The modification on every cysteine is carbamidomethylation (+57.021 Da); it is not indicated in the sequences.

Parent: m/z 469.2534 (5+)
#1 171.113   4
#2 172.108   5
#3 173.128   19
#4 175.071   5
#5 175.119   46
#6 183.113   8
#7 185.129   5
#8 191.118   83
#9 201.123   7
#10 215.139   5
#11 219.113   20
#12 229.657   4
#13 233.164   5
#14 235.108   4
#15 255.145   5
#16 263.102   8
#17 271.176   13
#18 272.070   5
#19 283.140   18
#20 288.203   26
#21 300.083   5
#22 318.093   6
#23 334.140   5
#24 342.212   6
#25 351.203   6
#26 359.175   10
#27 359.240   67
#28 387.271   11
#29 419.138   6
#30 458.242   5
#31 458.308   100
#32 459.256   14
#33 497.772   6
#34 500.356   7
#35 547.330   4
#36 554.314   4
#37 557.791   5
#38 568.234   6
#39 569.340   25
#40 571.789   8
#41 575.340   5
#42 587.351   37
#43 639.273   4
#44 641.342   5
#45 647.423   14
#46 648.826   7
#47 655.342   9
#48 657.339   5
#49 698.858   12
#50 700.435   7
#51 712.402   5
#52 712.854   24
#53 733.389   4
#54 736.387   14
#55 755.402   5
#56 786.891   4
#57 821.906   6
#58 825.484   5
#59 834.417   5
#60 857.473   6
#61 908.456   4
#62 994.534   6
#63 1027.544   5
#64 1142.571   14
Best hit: AFDSDIHALRPHPGQIEVALR
Posterior probability: 0.90
Other candidates: none found
Modified residues: none
Elemental formula: C104H164N32O30
Error: +0.6 ppm
Explained intensity: 61%
Protein: Histidine ammonia-lyase (hal, A0A8C4IDN4)
Protein positions: 339-359
Organism: Dicentrarchus labrax
Neutral mass: 2341.231 Da
Annotation: 171.113 is internal VA, 175.119 is y1, 185.129 is internal AL, 191.118 is a2, 219.113 is b2, 229.657 is y4^2, 235.108 is internal FD-28, 263.102 is internal FD, 271.176 is y2-17, 283.140 is internal PGQ, 288.203 is y2, 300.083 is internal DSD-18, 318.093 is internal DSD, 334.140 is b3, 342.212 is y3-17, 359.240 is y3, 458.308 is y4, 569.340 is y5-18, 587.351 is y5, 700.435 is y6, 821.906 is b15^2

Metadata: The sample originates from Dicentrarchus labrax. Experimental condition: material: liver; time: 85 days of feeding. Enzymatic digestion was performed using trypsin. The instrument used was Q Exactive.